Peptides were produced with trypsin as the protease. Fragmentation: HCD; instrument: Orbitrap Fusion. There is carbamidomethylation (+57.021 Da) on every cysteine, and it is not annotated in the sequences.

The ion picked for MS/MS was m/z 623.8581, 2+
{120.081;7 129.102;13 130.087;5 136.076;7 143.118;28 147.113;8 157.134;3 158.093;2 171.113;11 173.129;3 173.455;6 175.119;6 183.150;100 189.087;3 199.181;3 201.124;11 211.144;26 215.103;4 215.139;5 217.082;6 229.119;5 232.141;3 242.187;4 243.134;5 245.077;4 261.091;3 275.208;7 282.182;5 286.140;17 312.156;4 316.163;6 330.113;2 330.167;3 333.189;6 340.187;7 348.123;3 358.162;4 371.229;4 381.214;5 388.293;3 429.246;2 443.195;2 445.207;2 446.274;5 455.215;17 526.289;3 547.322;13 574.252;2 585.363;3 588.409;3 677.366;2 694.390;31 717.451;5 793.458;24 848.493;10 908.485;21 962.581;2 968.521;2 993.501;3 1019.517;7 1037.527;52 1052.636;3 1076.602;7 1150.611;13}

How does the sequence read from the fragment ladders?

The precursor has m/z 623.8581 and charge 2+, which gives a neutral mass of 1245.702 Da.

y-ion series, C-terminus onward, starting at 19.018 (water plus a proton):
y1 147.113: +128.095 = K
y2 275.208: +128.095 = K
y3 388.293: +113.085 = L/I
y5 588.409: +200.116 = a gap (could be L/I + S, or T + V, in either order)
y6 717.451: +129.042 = E
y7 848.493: +131.042 = M
y9 1076.602: +228.109 = a gap (could be D + L/I, or E + V, or M + P, in either order)
Gap between the last y ion and the whole peptide (MH+): 170.11 = a gap (could be A + V, or G + L/I, in either order)

The b series is read from the N-terminus and starts from a proton (1.007):
b2 171.113: +170.106 = a gap (could be A + V, or G + L/I, in either order)
b3 286.140: +115.027 = D

Between the cleavages of b 286.140 and y 848.493, by the precursor mass: 113.08 = L/I

Together the steps give [gap 170.106]DLME[gap 200.116]LKK, with each open stretch written as its mass. Mass does not tell L from I, so L stands for either.

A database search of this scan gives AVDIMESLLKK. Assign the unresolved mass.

- AV: calculated 170.106, observed 170.106
- SL: calculated 200.116, observed 200.116
The peptide's calculated mass is 1245.700 Da.

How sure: 99%
Labelled peaks: y1-H2O 129.102, y1-NH3 130.087, a2 143.118, y1 147.113, b2 171.113, y2 275.208, b3 286.140, b4-H2O 381.214, y3 388.293, y5 588.409, y6 717.451, y7 848.493, y9 1076.602